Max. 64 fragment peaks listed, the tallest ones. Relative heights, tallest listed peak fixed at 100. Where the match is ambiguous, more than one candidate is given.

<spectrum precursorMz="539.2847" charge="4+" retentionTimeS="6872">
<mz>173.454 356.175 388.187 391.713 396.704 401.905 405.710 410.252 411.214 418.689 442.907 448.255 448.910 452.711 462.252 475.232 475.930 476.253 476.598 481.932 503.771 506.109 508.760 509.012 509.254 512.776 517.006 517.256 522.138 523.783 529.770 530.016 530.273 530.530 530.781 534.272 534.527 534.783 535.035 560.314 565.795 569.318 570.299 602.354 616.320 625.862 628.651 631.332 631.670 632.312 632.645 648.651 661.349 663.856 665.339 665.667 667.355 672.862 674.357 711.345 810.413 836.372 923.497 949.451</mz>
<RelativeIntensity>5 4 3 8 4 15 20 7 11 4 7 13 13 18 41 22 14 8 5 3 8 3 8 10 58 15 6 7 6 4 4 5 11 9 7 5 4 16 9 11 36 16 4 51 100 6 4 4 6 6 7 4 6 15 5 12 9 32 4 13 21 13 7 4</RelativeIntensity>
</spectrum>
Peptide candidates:
1. GPVREGDVLTLLES[Formyl]EREAR, 80%
Neutral mass: 2153.110 Da
Matched peaks: y10++ (616.320), y8++ (509.254), b9++ (462.252), y9++ (565.795), y11++ (672.862), b8 (810.413), b8++ (405.710), y7++ (452.711), parent-H2O++++ (534.783), b11++ (569.318), b10++ (512.776), y11-H2O++ (663.856), y11+++ (448.910), b7 (711.345), b11-H2O++ (560.314), y10+++ (411.214), parent-H2O++++ iso1 (535.035), y17+++ (667.355), b10-H2O++ (503.771), b9 (923.497), b4 (410.252), b12++ (625.862), b7++ (356.175), b8-H2O++ (396.704), y6++ (388.187), y12+++ (481.932)

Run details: The sample under study is from Mus musculus. Sample conditions: run type: fraction series; strain: C57BL/6; material: cerebellum; extract: synaptosome fraction; treatment: DSSO cross-linking; fraction: SCX fraction 19. Cleavage enzyme: trypsin. Acquisition details: instrument LTQ Orbitrap Elite, fragmentation CID.